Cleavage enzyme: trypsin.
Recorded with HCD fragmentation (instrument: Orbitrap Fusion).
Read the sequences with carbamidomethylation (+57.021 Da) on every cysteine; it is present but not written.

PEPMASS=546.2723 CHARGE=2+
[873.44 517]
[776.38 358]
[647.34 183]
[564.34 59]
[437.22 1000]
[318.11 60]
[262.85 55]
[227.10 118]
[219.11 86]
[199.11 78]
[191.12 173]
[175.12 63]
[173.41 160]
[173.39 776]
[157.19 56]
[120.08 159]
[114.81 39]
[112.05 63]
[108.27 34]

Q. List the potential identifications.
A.
  FAPEEQ(deam)LTR (prob. 90%)

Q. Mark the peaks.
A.
ion	m/z
imm F	120.08
y1	175.12
a2	191.12
internal-PE-CO	199.11
b2	219.11
internal-PE	227.10
y7^2	437.22
y5	647.34
y6	776.38
y7	873.44

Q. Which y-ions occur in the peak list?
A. y1, y5, y6 and y7.

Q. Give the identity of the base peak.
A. The peak at m/z 437.22 comes from y7^2, that is, the last 7 residues (PEEQLTR), charge 2+.

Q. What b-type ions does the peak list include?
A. b2.

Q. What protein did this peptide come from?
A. DNA ligase (ligA, A0A0D8FYL9), residues 301 to 309.